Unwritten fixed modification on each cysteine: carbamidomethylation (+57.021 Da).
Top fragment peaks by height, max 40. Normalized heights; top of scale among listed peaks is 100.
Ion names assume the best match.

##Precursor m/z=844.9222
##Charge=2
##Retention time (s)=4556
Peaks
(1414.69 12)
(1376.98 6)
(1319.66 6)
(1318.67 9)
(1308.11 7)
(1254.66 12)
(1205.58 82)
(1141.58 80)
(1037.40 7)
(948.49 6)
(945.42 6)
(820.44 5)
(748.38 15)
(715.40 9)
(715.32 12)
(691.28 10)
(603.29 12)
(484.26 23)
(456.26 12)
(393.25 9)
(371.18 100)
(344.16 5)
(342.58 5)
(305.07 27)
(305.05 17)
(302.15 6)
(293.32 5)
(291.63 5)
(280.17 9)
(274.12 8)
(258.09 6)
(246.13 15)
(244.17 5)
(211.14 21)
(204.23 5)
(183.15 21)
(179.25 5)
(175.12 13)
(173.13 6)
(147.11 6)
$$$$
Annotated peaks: 371.18 [b3]; 1205.58 [y11]; 1141.58 [y11-64]; 484.26 [b4]; 183.15 [a2]; 211.14 [b2]; 246.13 [IC-28 internal]; 748.38 [y7]; 175.12 [y1]; 456.26 [a4]; 603.29 [y11(2+)]; 1414.69 [y13-64]; 1254.66 [y12-64]; 1318.67 [y12]; 274.12 [IC internal]; 258.09 [PC internal]; 948.49 [y9]
Sequences that fit:
- PICLPCTVGANM[+15.9949]ALR - 90%
Molecular formula: C70H121N21O21S3 | Share of listed intensity explained: 71% | Bonds covered: 6 of 14 | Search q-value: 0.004 | Neutral mass: 1687.830 Da | Order taken from the database: P1-I2, P5-C6, T7-V8, G9-L14

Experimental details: The sample analysed here came from Mus musculus. Experimental condition: material: cerebrospinal fluid. The peptides come from proteins digested with trypsin. Instrument = Q Exactive HF; fragmentation = HCD.